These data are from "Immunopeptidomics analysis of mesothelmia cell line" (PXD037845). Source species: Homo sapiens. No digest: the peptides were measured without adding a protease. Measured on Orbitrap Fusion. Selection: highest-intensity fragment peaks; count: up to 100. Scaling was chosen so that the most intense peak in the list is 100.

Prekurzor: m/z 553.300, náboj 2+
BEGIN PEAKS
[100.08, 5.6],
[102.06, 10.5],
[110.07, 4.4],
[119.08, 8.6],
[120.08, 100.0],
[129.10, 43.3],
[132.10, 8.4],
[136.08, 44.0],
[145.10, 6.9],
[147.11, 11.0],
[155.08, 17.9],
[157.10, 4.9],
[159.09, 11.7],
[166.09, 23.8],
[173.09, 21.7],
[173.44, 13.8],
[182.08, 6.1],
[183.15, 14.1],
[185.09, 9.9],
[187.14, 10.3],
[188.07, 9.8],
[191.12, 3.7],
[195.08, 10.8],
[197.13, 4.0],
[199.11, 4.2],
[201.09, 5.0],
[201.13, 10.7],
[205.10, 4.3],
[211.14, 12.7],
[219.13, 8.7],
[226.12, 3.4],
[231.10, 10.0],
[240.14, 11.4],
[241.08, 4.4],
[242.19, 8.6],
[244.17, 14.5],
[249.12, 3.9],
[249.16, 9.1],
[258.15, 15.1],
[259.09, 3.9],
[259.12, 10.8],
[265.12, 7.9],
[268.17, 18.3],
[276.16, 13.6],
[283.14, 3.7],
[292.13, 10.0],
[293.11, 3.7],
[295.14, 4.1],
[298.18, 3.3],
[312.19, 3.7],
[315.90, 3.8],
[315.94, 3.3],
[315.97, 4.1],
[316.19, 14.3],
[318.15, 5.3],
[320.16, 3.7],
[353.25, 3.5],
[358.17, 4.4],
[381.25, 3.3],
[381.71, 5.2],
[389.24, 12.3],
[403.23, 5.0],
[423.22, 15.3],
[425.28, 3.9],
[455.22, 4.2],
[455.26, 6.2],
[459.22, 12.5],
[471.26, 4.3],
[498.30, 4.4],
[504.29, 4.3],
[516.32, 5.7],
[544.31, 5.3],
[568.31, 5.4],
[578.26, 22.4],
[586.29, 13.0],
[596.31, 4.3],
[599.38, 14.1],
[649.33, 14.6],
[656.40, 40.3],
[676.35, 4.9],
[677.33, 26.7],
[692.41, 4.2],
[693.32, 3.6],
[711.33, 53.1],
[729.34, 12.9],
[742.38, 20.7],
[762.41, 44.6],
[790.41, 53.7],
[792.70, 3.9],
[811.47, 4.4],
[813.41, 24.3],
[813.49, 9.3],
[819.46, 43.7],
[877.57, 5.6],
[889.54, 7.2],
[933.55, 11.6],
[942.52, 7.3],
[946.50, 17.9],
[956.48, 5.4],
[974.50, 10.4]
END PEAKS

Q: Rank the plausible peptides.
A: YEERVLPSI
Match confidence: 0.99

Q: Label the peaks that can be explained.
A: y1 = 132.10, y2 = 219.13, y3 = 316.19, y7 = 813.49, y8 = 942.52, b2 = 293.11, b4 = 578.26, b5 = 677.33, b6 = 790.41, b8 = 974.50, y3-H2O = 298.18, b8-H2O = 956.48, a2 = 265.12, a5 = 649.33, a6 = 762.41, a8 = 946.50, immonium E = 102.06, immonium Y = 136.08
Likely co-fragmented peptide: SGFAGVYFEK (2+), giving y1 = 147.11, y2 = 276.16, b3 = 292.13, y3 = 423.22, y4 = 586.29, y6 = 742.38, y7 = 813.41